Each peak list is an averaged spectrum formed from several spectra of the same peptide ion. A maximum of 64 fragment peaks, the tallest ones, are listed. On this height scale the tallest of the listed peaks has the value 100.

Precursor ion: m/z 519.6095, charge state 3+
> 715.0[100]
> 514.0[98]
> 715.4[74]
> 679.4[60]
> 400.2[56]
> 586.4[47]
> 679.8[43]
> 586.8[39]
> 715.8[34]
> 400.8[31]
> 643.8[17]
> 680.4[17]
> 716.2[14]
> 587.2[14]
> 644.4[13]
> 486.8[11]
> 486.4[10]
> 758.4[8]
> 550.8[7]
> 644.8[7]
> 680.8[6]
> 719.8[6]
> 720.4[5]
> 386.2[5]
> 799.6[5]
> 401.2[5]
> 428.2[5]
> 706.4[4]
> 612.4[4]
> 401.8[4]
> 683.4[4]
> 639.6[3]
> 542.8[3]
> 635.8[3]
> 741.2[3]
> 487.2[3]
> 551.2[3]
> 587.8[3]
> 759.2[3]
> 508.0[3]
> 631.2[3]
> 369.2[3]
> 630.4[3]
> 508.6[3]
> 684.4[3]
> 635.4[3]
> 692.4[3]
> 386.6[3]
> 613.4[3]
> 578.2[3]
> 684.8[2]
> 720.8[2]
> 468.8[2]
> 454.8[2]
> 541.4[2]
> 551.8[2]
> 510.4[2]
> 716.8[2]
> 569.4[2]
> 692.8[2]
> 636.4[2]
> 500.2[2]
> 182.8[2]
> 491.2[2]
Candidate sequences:
* KAADAEGDVAALNRR (confidence 99%)
Mods: none | Elemental formula: C63H109N23O23 | Theoretical neutral mass: 1555.8067 Da | Share of listed intensity explained: 48% | Residues the ladder does not order: A5-E6, G7-D8, V9-R15
Identified fragments:
* 799.6 = y7
* 400.2 = y7(2+)
* 486.4 = y9(2+)
* 586.8 = y11(2+)
* 643.8 = y12(2+)
* 679.4 = y13(2+)
* 715.0 = y14(2+)
* 386.2 = b4
* 758.4 = b8
* 612.4 = y5-NH3
* 514.0 = precursor-H2O(3+)

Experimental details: The sample analysed here came from Danio rerio. Frag. method: CID. Fragment masses are of low resolution, good to about 0.5 m/z.